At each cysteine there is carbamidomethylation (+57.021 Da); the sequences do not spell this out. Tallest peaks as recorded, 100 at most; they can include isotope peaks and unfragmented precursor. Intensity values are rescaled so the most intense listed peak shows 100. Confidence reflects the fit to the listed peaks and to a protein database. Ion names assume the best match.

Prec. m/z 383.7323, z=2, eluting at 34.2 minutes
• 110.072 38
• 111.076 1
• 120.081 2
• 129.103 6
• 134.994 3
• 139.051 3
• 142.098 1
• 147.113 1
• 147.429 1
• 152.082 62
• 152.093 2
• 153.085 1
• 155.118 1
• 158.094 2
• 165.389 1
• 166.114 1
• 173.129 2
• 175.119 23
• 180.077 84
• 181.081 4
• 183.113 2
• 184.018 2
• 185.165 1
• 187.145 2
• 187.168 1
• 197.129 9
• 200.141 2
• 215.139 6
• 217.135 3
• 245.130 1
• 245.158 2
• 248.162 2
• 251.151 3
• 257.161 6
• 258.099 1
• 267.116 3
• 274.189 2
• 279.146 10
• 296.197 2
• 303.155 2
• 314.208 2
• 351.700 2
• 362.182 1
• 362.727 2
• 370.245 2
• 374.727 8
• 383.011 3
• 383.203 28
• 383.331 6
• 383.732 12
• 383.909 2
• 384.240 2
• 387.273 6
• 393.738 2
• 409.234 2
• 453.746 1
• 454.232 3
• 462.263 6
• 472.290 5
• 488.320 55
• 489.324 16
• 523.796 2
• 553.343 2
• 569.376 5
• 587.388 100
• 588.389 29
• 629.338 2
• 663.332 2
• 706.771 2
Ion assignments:
110.072,immonium H
111.076,immonium H+i
152.082,a1
153.085,a1+i
158.094,y1-17
175.119,y1
180.077,b1
181.081,b1+i
187.145,int(TL-28)
197.129,int(TL-18)
215.139,int(TL)
251.151,a2
257.161,y2-17
274.189,y2
279.146,b2
296.197,int(VTL-18)
314.208,int(VTL)
362.182,b3-18
370.245,y3-17
374.727,precursor-18^2
383.732,precursor^2
387.273,y3
488.320,y4
489.324,y4+i
569.376,y5-18
587.388,y5
588.389,y5+i
Suggested sequence: [+42.0106]-HVTLVR, secure, 99%
Modified residues: acetylation on the N-terminus
Molecular formula: C34H59N11O9
Calculated monoisotopic mass: 765.4497 Da
Protein match: RING finger protein 141 (RNF141, Q8WVD5)
Location: 23-28
Order not shown by the fragments: none

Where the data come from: Organism(s): Homo sapiens. Proteins were proteolysed with trypsin. How were the ions fragmented? By HCD.